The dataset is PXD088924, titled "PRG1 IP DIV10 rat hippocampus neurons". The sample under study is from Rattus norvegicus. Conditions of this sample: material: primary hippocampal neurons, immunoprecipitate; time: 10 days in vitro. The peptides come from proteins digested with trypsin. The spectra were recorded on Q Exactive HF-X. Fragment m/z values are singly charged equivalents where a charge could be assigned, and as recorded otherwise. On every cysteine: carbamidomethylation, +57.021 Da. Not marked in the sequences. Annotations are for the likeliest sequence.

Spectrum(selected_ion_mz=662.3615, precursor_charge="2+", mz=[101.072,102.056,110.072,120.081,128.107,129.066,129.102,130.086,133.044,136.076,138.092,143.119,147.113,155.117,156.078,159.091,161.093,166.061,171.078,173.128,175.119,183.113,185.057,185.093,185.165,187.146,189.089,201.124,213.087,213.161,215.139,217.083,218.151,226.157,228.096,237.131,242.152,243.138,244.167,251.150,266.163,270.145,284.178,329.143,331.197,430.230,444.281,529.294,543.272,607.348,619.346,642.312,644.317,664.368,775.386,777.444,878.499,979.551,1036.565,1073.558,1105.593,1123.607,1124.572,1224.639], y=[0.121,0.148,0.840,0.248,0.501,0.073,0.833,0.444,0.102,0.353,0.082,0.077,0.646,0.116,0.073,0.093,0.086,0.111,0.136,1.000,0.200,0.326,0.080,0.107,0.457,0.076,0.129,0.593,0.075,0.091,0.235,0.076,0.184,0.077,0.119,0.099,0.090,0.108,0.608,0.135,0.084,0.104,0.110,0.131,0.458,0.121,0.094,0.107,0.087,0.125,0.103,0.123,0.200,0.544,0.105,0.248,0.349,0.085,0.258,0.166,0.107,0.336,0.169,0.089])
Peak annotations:
y1-H2O: 129.10
y1-NH3: 130.09
imm. Y: 136.08
y1: 147.11
int(TS-CO): 161.09
int(TS-H2O): 171.08
a2: 173.13
b2-H2O: 183.11
int(SP): 185.09
int(TS): 189.09
b2: 201.12
int(TL): 215.14
y2-H2O: 226.16
y2: 244.17
b3-H2O: 270.15
y3: 331.20
y4: 444.28
y5: 607.35
y6: 664.37
y7: 777.44
y8: 878.50
y9: 979.55
y10: 1036.57
y11-H2O: 1105.59
y11: 1123.61
y12: 1224.64
Proposed peptide: VTSGTTLGYLSPK
Confidence: 0.99
Close rivals: none
Modifications: none | Monoisotopic mass: 1322.7082 Da | Precursor mass error: +0.2 ppm | Bond coverage: 12 of 12 | Residues the ladder does not order: none